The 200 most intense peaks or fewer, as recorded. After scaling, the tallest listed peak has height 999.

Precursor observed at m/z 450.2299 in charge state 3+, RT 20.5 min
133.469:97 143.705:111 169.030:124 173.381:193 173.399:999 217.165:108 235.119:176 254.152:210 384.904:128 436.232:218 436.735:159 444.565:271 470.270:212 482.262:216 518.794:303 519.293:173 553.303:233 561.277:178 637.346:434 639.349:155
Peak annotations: 637.346 y5, 436.232 y7++ +PH, 561.277 y9++ +SY, 436.735 y7++ isotope
Potential peptides:
#1 QVSYPHPDHLR (90%)
Chemical formula: C60H89N19O17; Precursor error: -0.4 ppm; Intensity explained: 21%; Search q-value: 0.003; Protein: Mycothiol S-conjugate amidase (mca1, A0A0D8FYB5); Protein positions: 135-145; Taxon: Ferrimicrobium acidiphilum; Precursor neutral mass: 1347.668 Da

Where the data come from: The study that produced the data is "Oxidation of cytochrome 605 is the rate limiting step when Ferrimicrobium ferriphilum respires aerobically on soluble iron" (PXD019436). Sample source (organism): Ferrimicrobium acidiphilum DSM 19497. Sample details: run type: fraction series; strain: DSM 19497; material: cells; fraction: basic reverse phase fraction 07. The protease here was trypsin. Instrument: Orbitrap Fusion (fragmentation by HCD).